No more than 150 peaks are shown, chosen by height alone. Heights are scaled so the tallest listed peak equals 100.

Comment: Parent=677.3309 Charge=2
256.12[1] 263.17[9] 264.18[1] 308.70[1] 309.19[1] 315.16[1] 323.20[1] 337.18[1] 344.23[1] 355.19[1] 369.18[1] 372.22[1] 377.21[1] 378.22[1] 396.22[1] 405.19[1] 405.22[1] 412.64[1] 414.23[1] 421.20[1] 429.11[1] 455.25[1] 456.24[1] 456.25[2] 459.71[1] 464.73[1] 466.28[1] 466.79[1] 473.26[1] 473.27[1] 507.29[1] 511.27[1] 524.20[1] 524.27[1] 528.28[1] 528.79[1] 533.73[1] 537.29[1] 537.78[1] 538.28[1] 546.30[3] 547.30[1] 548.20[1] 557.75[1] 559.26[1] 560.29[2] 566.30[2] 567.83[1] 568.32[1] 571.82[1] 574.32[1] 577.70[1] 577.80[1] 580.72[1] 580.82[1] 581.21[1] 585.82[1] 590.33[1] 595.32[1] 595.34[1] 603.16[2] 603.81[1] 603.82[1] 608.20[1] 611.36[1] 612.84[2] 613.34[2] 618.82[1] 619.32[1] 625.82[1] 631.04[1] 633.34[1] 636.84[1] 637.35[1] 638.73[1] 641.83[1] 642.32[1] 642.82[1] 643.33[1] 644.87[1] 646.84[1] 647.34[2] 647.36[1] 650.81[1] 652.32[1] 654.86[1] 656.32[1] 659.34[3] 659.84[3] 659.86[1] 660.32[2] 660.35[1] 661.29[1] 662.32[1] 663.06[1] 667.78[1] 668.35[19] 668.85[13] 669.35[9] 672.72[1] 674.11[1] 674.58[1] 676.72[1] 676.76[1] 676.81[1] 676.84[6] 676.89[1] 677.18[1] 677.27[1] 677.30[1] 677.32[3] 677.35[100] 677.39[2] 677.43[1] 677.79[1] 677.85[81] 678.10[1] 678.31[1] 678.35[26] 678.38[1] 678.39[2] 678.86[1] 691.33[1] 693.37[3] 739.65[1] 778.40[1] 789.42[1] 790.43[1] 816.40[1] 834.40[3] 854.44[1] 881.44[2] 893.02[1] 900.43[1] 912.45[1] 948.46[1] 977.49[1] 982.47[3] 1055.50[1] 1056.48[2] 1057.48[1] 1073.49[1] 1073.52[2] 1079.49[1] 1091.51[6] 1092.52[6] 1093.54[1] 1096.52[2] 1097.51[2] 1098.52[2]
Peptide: EKNTSTKTSNPF
Probability correct: 99%
PTMs: none
Molecular formula: C57H92N16O22
Calculated mass: 1352.6572 Da
Mass error: -7.4 ppm
Cleavages seen: 9 of 11
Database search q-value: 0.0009
Measured neutral mass: 1352.647 Da
Specificity: one end was not made by the enzyme
Peak identities: y2+ (263.17); y3+ (377.21); y6+ (693.37); y8+ (881.44); y9+ (982.47); y10+ (1096.52); y11++ (612.84); b3+ (372.22); b4+ (473.27); b5+ (560.29); b7+ (789.42); b9+ (977.49); b10+ (1091.51); b10++ (546.30); b3-NH3+ (355.19); b4-H2O+ (455.25); b4-NH3+ (456.25); b6-H2O+ (643.33); b10-H2O+ (1073.52); a3+ (344.23); parent-H2O++ (668.35); y10+ 13C (1097.51)

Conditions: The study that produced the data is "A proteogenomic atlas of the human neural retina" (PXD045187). Material from Homo sapiens was analysed. Peptides were produced with chymotrypsin as the protease. Instrument = timsTOF Pro 2. Fragment m/z values are accurate only to about 0.5.